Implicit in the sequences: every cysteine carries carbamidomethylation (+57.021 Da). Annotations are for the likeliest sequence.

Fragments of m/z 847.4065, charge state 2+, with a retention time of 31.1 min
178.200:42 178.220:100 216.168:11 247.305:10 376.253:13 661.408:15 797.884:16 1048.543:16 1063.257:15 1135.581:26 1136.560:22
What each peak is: 376.253 is y3; 661.408 is y5; 1048.543 is y9; 1135.581 is y10; 797.884 is y14++
Peptide candidates:
  VSDQESSNADWVTKK 0.90
Modifications: none
Monoisotopic mass: 1692.7955 Da
Explained intensity: 30%
Cleavages seen: 5 of 14
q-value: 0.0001
Precursor neutral mass: 1692.798 Da
Order not fixed by the main ion series: S2-E5, S7-D10, W11-V12, T13-K15

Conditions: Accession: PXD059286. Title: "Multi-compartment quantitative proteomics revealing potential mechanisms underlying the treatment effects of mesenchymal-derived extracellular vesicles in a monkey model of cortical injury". Sampled organism(s): Macaca mulatta. Proteins were subjected to digestion with trypsin. Fragment spectra were generated by HCD and measured on Orbitrap Fusion Lumos.